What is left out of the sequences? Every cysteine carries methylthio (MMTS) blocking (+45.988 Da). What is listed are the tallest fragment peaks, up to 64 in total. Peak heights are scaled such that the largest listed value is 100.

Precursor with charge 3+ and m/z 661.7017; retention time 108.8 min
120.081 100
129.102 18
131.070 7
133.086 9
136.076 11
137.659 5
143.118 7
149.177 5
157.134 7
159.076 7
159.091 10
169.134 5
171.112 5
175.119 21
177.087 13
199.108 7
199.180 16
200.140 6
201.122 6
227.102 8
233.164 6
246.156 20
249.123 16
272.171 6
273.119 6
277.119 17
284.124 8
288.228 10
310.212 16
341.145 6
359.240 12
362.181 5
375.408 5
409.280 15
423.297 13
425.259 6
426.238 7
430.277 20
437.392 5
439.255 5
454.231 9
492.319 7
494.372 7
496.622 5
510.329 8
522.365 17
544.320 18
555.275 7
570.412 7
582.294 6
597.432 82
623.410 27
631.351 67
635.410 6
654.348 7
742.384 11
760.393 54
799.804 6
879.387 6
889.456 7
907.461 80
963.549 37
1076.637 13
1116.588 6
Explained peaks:
175.119	y1 +R
246.156	y2 +A
359.240	y3 +I
430.277	y4 +A
544.320	y5 +N
631.351	y6 +S
760.393	y7 +E
907.461	y8 +F
454.231	y8²⁺
310.212	b3 +IPV
423.297	b4 +L
522.365	b5 +V
623.410	b6 +T
963.549	b10
1076.637	b11 +I
742.384	y7-H2O
889.456	y8-H2O
1116.588	y11-H2O
494.372	a5
143.118	internal GI-CO
171.112	internal GI
199.108	internal TP
201.122	internal VT
227.102	internal PE
249.123	internal FE-CO
273.119	internal SNA
277.119	internal FE
284.124	internal PEG
341.145	internal PEGG
409.280	internal PVLV
510.329	internal PVLVT
120.081	immonium F
Putative peptide: IPVLVTPEGGIFESNAIAR, probability 99%
Monoisotopic mass: 1982.0837 Da; Precursor error: -0.2 ppm; Cleavages seen: 13 of 18; Observed mass: 1982.083 Da

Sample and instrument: Taxon: Marchantia polymorpha. Enzyme: trypsin. Fragmentation by HCD; spectra measured on Orbitrap Exploris 480.